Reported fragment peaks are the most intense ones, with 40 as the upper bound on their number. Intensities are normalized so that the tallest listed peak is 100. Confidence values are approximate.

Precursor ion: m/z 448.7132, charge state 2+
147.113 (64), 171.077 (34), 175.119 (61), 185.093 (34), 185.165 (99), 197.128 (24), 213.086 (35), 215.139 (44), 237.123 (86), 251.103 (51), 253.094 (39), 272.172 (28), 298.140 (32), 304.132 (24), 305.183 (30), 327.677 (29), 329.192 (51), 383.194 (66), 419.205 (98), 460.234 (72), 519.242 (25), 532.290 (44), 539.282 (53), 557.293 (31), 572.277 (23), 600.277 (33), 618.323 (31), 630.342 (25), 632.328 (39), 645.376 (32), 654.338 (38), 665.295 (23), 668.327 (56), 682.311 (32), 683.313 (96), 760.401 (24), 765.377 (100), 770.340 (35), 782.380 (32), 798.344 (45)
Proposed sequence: MPEAYSAK (99%)
Formula: C39H61N9O13S
Bond coverage: 5 of 7
Source protein: Dihydropyrimidine dehydrogenase [NADP(+)] (DPYD, Q28007)
Residues: 182-189
Observed mass: 895.412 Da
Assignments:
147.11  y1
298.14  int. PEA
305.18  y3
383.19  y7^2
539.28  y5
668.33  y6
765.38  y7

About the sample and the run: Sample: Bos taurus. Frozen pituitary tissue was bead-homogenised and the protein extracted, then digested with the PreOmics iST kit. Label-free LC-MS/MS used an M-Class UPLC coupled to a Q Exactive HF-X in random order. Proteins were quantified with MaxQuant. Digestion of the proteins employed trypsin. Ion dissociation was performed by HCD.